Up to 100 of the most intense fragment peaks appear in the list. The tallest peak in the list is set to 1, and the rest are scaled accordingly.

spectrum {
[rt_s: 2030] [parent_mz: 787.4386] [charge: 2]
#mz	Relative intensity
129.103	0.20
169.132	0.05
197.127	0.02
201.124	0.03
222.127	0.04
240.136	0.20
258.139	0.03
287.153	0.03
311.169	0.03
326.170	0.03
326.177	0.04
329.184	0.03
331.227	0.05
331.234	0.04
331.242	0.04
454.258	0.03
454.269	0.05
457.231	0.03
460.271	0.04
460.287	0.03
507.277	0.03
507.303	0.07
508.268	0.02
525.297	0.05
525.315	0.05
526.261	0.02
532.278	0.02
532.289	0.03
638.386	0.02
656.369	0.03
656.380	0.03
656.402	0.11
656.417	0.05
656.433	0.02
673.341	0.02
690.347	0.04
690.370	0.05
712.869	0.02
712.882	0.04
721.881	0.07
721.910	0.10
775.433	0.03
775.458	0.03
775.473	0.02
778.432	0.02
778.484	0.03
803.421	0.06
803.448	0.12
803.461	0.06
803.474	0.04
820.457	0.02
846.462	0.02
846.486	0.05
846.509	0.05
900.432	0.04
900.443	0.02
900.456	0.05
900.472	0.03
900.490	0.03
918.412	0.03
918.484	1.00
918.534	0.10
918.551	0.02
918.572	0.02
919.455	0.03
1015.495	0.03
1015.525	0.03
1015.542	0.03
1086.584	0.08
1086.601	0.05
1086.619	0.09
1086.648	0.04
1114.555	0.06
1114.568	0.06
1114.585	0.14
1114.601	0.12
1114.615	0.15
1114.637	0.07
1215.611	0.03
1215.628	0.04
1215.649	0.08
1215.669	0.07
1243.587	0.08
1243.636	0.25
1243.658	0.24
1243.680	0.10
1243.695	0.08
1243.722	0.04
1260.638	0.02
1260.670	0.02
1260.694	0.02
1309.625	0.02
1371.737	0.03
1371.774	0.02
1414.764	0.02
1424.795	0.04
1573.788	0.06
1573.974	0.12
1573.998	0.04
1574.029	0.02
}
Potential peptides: {"DLFRGTLDPVEKAL": "99%"}
Mods: none
Error: +7.3 ppm
Explained intensity: 40%
Taxon: Homo sapiens
Marked peaks: 331.23 = y3 +KAL, 460.27 = y4 +E, 656.40 = y6 +PV, 532.29 = b4, 690.35 = b6 +GT, 803.45 = b7 +L, 918.48 = b8 +D, 1015.53 = b9 +P, 508.27 = b9++, 1114.59 = b10 +V, 1243.64 = b11 +E, 1371.74 = b12 +K, 721.88 = b13++ +A, 638.39 = y6-H2O, 673.34 = b6-NH3, 900.46 = b8-H2O, 1424.80 = b13-H2O, 712.88 = b13-H2O++, 201.12 = a2, 775.46 = a7, 1086.60 = a10, 1215.65 = a11, 778.43 = parent-H2O++, 311.17 = int EKA-H2O, 326.17 = int LDP, 329.18 = int EKA, 454.27 = int PVEK, 525.30 = int PVEKA

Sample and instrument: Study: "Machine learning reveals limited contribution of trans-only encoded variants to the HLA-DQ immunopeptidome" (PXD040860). The sample was prepared from Homo sapiens. The sample: run type: fraction series; strain: IHW09063; material: HLA-homozygous B lymphoblastoid cells; medium: RPMI with 15% fetal bovine serum and sodium pyruvate; extract: HLA-DQ-bound peptides (SPVL3 antibody affinity eluate); fraction: RP-HPLC fraction 23. There was no protease digestion in this experiment. These spectra were measured on TripleTOF 5600.